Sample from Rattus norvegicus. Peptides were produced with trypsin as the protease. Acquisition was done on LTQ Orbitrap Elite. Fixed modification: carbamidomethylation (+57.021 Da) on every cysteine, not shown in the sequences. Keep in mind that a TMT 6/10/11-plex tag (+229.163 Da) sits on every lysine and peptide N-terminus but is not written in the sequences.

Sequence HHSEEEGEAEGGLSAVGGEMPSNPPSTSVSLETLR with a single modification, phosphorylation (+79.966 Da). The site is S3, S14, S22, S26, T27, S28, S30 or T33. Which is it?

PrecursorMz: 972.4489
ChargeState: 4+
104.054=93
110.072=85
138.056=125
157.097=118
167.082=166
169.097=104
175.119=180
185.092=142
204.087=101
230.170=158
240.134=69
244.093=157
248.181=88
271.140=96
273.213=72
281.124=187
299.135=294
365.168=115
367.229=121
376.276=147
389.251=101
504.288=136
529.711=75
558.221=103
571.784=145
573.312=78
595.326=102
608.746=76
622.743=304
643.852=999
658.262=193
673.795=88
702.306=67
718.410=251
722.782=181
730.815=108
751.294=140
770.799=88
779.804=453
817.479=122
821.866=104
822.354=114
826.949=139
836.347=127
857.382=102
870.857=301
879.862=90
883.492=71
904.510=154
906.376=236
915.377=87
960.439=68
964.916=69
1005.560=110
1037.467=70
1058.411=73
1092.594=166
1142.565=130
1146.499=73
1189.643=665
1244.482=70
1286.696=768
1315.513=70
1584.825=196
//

Modified at S3: HHS(+79.97)EEEGEAEGGLSAVGGEMPSNPPSTSVSLETLR. Take b_8(2+) at 622.743, b_9(2+) at 658.262 and b_12(2+) at 779.804: this evidence fits S3 and not S14. The ion evidence from b_8(2+) at 622.743, b_12(2+) at 779.804 and y_15 at 1584.825 matches a modified S3 and not a modification on S22. It is S3, and not S26, that fits y_12(2+) at 643.852, y_11 at 1189.643 and y_12 at 1286.696.

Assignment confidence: near certain, 99%
Fragment annotation: 104.054 (imm M), 110.072 (imm H), 157.097 (int. VG), 167.082 (int. PS-H2O), 175.119 (y_1), 185.092 (int. PS), 230.170 (cleaved tag), 244.093 (int. EGG), 281.124 (int. PSN-H2O), 299.135 (int. PSN), 367.229 (b_1), 389.251 (y_3), 504.288 (b_2), 529.711 (b_6(2+)), 558.221 (b_7(2+)), 573.312 (b_3-H3PO4), 595.326 (y_11(2+)), 622.743 (b_8(2+)), 643.852 (y_12(2+)), 658.262 (b_9(2+)), 673.795 (b_10-H3PO4(2+)), 702.306 (b_11-H3PO4(2+)), 718.410 (y_6), 722.782 (b_10(2+)), 730.815 (b_12-H3PO4(2+)), 751.294 (b_11(2+)), 770.799 (b_12-H2O(2+)), 779.804 (b_12(2+)), 817.479 (y_7), 836.347 (b_13(2+)), 870.857 (b_14-H2O(2+)), 879.862 (b_14(2+)), 904.510 (y_8), 906.376 (b_15-H2O(2+)), 915.377 (b_15(2+)), 960.439 (b_6-H3PO4), 964.916 (b_16(2+)), 1005.560 (y_9), 1037.467 (b_19-H3PO4(2+)), 1058.411 (b_6), 1092.594 (y_10), 1146.499 (b_8-H3PO4), 1189.643 (y_11), 1244.482 (b_8), 1286.696 (y_12), 1315.513 (b_9), 1584.825 (y_15)